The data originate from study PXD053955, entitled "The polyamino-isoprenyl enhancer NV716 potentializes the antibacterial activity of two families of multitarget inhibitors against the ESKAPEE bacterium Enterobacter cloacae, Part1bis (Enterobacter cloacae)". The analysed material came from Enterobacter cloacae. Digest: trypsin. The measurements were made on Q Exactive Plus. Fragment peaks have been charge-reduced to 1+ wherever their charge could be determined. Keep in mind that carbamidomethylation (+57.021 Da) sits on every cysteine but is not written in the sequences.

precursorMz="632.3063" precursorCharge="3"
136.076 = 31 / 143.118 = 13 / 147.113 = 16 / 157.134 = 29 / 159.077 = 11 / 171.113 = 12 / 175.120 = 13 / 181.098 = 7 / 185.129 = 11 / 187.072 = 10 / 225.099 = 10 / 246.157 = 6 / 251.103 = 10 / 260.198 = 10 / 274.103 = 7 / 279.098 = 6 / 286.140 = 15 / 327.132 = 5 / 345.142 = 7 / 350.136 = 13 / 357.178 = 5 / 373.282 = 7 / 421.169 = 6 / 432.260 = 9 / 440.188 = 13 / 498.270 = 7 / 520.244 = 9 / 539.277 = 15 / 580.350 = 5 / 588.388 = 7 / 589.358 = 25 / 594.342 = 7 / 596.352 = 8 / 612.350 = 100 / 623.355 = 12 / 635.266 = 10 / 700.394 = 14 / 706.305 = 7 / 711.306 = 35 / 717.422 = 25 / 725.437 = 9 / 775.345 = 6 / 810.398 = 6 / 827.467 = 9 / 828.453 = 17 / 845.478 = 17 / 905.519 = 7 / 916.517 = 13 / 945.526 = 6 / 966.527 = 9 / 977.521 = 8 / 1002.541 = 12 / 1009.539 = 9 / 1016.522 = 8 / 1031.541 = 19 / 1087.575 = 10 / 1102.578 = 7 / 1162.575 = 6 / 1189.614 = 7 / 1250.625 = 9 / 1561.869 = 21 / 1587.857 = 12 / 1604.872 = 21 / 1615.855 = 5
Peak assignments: 147.113: y1; 260.198: y2; 373.282: y3; 589.358: y5; 717.422: y6; 845.478: y7; 916.517: y8; 1031.541: y9; 1102.578: y10; 1189.614: y11; 171.113: b2; 286.140: b3; 520.244: b5; 635.266: b6; 706.305: b7; 700.394: y6-NH3; 827.467: y7-H2O; 828.453: y7-NH3; 143.118: a2; 274.103: internal-DAS; 327.132: internal-QSE-H2O; 345.142: internal-QSE; 350.136: internal-ADY; 421.169: internal-ADYA; 136.076: immonium Y
ID: VADYADASADAQQSELLK - firm
Modifications: none | Elemental formula: C80H127N21O32 | Theoretical neutral mass: 1893.8956 Da | Mass error: +0.8 ppm | Bonds covered: 14 of 17 | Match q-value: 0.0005 | From protein: Isoleucine--tRNA ligase (ileS, A0A7H8U9I7) | Taxon: Enterobacter cloacae | Measured neutral mass: 1893.897 Da